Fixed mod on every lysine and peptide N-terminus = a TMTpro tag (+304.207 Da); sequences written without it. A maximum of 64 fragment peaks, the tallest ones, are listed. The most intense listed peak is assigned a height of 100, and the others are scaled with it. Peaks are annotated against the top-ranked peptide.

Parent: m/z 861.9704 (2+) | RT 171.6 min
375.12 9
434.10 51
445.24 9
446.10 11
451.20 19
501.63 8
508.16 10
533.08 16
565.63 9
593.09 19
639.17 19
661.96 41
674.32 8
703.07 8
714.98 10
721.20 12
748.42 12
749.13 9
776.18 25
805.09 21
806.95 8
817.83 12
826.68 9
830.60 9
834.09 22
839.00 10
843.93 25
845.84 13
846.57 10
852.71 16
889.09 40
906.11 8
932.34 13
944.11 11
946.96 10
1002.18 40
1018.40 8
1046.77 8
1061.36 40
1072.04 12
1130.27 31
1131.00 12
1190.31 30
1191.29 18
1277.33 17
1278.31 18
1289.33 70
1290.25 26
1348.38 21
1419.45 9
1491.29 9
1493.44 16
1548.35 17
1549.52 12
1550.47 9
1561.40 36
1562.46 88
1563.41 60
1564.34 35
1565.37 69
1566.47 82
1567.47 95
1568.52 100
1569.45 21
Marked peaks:
| m/z | ion |
|---|---|
| 1289.33 | y11+ |
| 434.10 | b1+ |
| 661.96 | b3+ |
| 889.09 | b5+ |
| 1002.18 | b6+ |
| 1061.36 | y9+ |
| 1130.27 | b7+ |
| 1190.31 | y10+ |
| 1290.25 | y11+ isotope |
| 776.18 | b4+ |
| 834.09 | y7+ |
| 1348.38 | b9+ |
| 593.09 | y5+ |
| 1191.29 | y10+ isotope |
| 1277.33 | b8+ |
| 1548.35 | b11+ |
| 852.71 | precursor-H2O++ |
| 533.08 | b2+ |
| 721.20 | y6+ |
| 1549.52 | b11+ isotope |
| 446.10 | y4+ |
| 1419.45 | b10+ |
| 375.12 | y3+ |
| 703.07 | y6-H2O+ |
Proposed sequence: EVENLLQFAAER
P(correct): 0.99
PTMs: only the fixed ones
Chemical formula: C70[13C]7H124N18[15N]2O24
Calculated mass: 1721.9273 Da
Error: -0.6 ppm
Intensity explained: 39%
Bond coverage: 11 of 11
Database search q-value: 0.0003
Precursor neutral mass: 1721.926 Da
Residues the ladder does not order: none

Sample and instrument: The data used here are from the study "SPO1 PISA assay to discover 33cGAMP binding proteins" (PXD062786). The sample comes from Bacillus phage SPO1. Infected lysate plus ligand (200 µM) heated 48–58 °C; soluble fraction reduced, alkylated, precipitated, trypsin/LysC digested, TMTpro 16-plex labelled, pooled, high-pH fractionated (6); Orbitrap Eclipse with FAIMS, 180-min nanoLC, SPS-MS3 quantification. Sample conditions: material: phage-infected cell lysate; extract: soluble protein after heat treatment (PISA); multiplexed conditions: buffer control, 3′3′-cGAMP 200 µM, 3′3′-cGG 200 µM; heat gradient 48–58 °C. The peptides come from proteins digested with trypsin. Instrument = Orbitrap Eclipse; fragmentation = CID. Expect fragment mass errors of up to 0.5 m/z.